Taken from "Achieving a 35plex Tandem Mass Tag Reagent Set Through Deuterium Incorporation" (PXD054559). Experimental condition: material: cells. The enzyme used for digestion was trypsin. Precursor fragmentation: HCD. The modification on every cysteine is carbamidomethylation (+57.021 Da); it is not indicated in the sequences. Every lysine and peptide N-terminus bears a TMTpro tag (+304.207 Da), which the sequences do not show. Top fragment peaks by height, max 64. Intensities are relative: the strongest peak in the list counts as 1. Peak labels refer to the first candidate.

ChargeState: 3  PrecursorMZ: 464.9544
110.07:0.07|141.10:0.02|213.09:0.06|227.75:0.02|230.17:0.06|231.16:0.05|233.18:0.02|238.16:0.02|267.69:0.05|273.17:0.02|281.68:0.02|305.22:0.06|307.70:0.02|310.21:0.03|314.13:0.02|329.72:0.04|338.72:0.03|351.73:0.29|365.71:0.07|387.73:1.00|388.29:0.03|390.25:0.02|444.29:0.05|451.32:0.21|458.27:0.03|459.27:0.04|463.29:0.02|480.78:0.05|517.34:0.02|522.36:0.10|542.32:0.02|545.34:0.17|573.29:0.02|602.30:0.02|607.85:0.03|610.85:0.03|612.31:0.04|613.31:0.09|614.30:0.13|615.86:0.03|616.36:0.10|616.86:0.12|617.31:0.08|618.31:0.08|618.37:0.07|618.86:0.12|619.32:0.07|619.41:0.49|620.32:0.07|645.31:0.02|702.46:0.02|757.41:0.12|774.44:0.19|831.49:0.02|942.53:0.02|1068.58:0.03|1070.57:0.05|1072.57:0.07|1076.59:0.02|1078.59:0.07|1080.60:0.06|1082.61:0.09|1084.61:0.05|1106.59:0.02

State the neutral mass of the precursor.
1391.841 Da, obtained as 3 × (m/z − 1.00728).

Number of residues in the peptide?
Number of residues: 7.

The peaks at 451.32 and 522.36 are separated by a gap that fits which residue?
Difference 71.04, in line with alanine (A) (residue mass 71.04).

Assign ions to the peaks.
451.32 = y1, 522.36 = y2, 619.41 = y3, 310.21 = y3++, 831.49 = y5, 231.16 = b1++, 281.68 = b2++, 774.44 = b4, 387.73 = b4++, 942.53 = b6, 545.34 = b2-NH3, 273.17 = b2-NH3++, 757.41 = b4-NH3, 213.09 = PD internal, 314.13 = TPD internal, 305.22 = intact tag

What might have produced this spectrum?
#1 RTPDPAK, 0.99

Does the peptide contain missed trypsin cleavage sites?
1 missed: after R1.

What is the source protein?
UPF0690 protein C1orf52 (C1orf52, Q8N6N3), residues 37 to 43.

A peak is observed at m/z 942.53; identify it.
The peak at m/z 942.53 is b6: the first 6 residues (RTPDPA), charge 1+.

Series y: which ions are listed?
y1, y2, y3 and y5.